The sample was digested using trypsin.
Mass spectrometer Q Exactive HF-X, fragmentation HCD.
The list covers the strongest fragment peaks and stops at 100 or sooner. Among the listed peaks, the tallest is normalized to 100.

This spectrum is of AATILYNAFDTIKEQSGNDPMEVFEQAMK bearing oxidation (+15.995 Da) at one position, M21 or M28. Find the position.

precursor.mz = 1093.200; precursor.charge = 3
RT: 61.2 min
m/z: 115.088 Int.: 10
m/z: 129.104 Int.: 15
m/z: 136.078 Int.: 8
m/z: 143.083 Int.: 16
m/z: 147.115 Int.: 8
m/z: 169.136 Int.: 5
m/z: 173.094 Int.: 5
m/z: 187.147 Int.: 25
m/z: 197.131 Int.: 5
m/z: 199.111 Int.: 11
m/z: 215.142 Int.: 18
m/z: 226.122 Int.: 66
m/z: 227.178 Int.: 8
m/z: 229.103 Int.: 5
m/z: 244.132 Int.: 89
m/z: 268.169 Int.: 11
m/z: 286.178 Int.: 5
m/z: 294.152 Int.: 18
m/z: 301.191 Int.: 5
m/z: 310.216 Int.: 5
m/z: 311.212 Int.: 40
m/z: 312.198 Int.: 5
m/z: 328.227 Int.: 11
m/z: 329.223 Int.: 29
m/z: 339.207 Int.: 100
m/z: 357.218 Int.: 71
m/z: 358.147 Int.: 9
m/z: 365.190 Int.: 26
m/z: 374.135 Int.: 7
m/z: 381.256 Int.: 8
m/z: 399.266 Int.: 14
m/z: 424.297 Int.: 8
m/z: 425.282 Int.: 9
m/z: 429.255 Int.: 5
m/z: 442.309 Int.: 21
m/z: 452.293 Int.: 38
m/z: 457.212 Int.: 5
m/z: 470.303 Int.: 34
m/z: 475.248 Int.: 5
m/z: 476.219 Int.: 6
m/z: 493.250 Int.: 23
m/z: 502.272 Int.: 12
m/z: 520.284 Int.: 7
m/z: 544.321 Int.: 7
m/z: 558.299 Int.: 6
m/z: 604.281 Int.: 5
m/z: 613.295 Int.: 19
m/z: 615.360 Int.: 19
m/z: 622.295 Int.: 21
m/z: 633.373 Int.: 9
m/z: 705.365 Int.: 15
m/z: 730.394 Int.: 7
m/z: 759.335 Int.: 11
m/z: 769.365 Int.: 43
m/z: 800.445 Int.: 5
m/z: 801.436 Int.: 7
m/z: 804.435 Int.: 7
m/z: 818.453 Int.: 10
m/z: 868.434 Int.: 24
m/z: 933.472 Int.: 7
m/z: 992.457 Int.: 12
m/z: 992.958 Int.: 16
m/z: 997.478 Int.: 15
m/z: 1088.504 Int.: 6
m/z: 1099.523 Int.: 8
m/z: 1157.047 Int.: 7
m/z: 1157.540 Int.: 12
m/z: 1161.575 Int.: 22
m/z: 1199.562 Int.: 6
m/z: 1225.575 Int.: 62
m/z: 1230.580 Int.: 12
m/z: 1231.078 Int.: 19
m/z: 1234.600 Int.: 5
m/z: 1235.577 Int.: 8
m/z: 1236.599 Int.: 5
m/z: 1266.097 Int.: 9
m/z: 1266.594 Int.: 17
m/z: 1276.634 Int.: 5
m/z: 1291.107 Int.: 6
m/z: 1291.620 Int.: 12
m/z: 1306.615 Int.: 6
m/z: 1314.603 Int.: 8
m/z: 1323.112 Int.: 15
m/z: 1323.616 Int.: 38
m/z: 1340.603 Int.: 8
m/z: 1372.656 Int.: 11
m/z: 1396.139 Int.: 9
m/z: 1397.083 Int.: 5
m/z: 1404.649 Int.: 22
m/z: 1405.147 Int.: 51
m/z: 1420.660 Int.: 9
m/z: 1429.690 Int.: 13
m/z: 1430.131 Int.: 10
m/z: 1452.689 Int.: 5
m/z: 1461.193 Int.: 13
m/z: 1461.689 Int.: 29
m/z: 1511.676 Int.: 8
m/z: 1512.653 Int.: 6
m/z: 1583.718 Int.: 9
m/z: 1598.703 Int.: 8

Localized to M28: AATILYNAFDTIKEQSGNDPMEVFEQAM[Oxidation]K. The signal assigned to y3 at 365.190, y6 at 769.365 and y7 at 868.434 is compatible with M28 and not with M21.

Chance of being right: 0.99
Fragment ions: a2 115.09 | y1-H2O 129.10 | imm(Y) 136.08 | b2 143.08 | y1 147.12 | internal-AT 173.09 | internal-TI-CO 187.15 | internal-TI-H2O 197.13 | internal-TI 215.14 | b3-H2O 226.12 | internal-IL 227.18 | internal-PM 229.10 | b3 244.13 | internal-ATI-H2O 268.17 | internal-ATI 286.18 | y2 294.15 | y3-CH4SO 301.19 | internal-TIL-H2O 310.22 | internal-TIL 328.23 | a4 329.22 | b4-H2O 339.21 | b4 357.22 | internal-PME 358.15 | y3 365.19 | internal-SGND 374.14 | internal-ATIL 399.27 | a5 442.31 | b5-H2O 452.29 | b5 470.30 | y4-NH3 476.22 | y4 493.25 | y5-CH4SO 558.30 | y5-H2O 604.28 | y10++ 613.30 | b6-H2O 615.36 | y5 622.30 | b6 633.37 | y6-CH4SO 705.37 | y6 769.37 | b8-H2O 800.45 | y7-CH4SO 804.44 | b8 818.45 | y7 868.43 | y17++ 992.46 | y17++ 13C 992.96 | y8 997.48 | y19++ 1099.52 | y20++ 1157.05 | y20++ 13C 1157.54 | y10-CH4SO 1161.58 | y10 1225.58 | y21++ 1230.58 | y21++ 13C 1231.08 | y22++ 1266.10 | y22++ 13C 1266.59 | y23-CH4SO++ 1291.11 | y23-CH4SO++ 13C 1291.62 | y23-NH3++ 1314.60 | y23++ 1323.11 | y23++ 13C 1323.62 | y11 1340.60 | y24-CH4SO++ 1372.66 | y24-NH3++ 1396.14 | y24++ 1404.65 | y24++ 13C 1405.15 | y25-NH3++ 1452.69 | y25++ 1461.19 | y25++ 13C 1461.69 | y13 1511.68 | y14 1598.70